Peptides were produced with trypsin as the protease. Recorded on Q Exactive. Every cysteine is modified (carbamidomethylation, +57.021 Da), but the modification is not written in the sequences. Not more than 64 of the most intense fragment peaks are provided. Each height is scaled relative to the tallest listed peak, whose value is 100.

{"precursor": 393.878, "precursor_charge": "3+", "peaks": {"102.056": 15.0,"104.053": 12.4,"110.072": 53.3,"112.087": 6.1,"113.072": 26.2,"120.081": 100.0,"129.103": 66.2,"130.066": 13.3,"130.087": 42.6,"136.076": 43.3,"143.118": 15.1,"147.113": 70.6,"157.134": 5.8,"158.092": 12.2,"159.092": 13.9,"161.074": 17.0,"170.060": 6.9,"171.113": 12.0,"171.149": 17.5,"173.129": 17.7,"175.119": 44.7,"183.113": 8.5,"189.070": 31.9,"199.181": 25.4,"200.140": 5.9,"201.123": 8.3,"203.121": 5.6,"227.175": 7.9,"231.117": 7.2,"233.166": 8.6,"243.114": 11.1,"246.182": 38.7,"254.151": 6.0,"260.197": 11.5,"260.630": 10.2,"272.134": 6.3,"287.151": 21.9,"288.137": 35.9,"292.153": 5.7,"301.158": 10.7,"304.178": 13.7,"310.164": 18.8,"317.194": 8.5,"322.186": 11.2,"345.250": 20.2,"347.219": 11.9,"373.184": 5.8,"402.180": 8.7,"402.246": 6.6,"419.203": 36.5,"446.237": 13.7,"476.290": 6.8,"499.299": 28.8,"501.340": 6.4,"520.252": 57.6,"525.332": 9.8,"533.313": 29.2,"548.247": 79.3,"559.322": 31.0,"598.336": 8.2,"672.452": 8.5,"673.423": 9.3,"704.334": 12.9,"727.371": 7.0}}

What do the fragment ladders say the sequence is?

The neutral mass is 1178.612 Da for the 3+ precursor at m/z 393.878.

The y series is read from the C-terminus and starts from water plus a proton (19.018):
y1 147.113: +128.095 = K
y2 246.182: +99.069 = V
y3 345.250: +99.068 = V
y4 476.290: +131.040 = M
y5 533.313: +57.023 = G
Beyond the last y ion, up to the whole peptide (MH+): 646.31 = a gap, left open

Series: b; read from: N-terminus; start: a proton (1.007):
b2 304.178: +303.171 = a gap, perhaps F + R
b3 419.203: +115.025 = D
b4 548.247: +129.044 = E
b? 704.334: +156.087 = a gap, perhaps R, or G + V

From b 548.247, y 533.313 and the neutral mass: 99.07 = V

These steps get as far as <303.171>DEVGMVVK, leaving the gaps open.

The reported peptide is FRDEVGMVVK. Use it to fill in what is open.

Gap 303.171 -> FR (303.170)
The whole peptide comes to 1178.612 Da, against 1178.612 measured.

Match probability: 0.99
Annotated peaks:
Imm-E: 102.056
Imm-M: 104.053
Imm-R-17: 112.087
Imm-F: 120.081
y1-18: 129.103
y1-17: 130.087
y1: 147.113
y3^2+: 173.129
y2: 246.182
b2-17: 287.151
int(VGM): 288.137
b2: 304.178
y3: 345.250
b3-17: 402.180
b3: 419.203
y4: 476.290
a4: 520.252
y5: 533.313
b4: 548.247
b6: 704.334